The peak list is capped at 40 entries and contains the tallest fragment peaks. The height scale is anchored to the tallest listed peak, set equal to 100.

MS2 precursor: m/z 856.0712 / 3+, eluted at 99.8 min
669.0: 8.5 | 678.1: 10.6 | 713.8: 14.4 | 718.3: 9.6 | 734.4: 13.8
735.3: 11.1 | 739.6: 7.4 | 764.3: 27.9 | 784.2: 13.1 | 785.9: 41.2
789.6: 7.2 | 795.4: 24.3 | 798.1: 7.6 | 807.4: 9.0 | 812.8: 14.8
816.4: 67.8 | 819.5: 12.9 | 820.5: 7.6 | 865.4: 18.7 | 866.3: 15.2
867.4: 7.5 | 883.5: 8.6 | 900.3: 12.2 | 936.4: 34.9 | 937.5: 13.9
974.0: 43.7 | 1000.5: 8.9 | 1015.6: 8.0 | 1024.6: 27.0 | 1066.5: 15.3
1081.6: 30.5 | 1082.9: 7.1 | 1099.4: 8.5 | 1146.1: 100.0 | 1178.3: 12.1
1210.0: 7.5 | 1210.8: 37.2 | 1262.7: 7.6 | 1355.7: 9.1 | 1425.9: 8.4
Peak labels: 865.4 -> y7+, 936.4 -> y8+, 1099.4 -> y9+, 883.5 -> b7+, 678.1 -> b11++, 734.4 -> b12++, 816.4 -> b13++, 900.3 -> b15++, 974.0 -> b16++, 1210.0 -> b20++, 795.4 -> b6-NH3+, 669.0 -> b11-H2O++, 764.3 -> y19+++ or b19+++, 937.5 -> y8+ isotope
Candidate: YIYDTRAKLDDIYAPFTNEEE [strong]
PTMs: none
Monoisotopic mass: 2565.1911 Da
Precursor error: +0.3 ppm
Bonds covered: 8 of 20
Organism: Schizosaccharomyces pombe
Order not fixed by the main ion series: Y1-A7, K8-D11, T17-E20

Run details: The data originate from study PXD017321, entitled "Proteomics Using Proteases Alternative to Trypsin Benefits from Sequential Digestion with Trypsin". The material is from Schizosaccharomyces pombe OY26. Conditions of this sample: strain: oy26; material: whole cell lysate; extract: in-gel digest with GluC. The digesting enzyme was Glu-C. Instrument: LTQ Orbitrap Elite, CID. Low-resolution MS/MS; allow 0.5 m/z on fragment masses.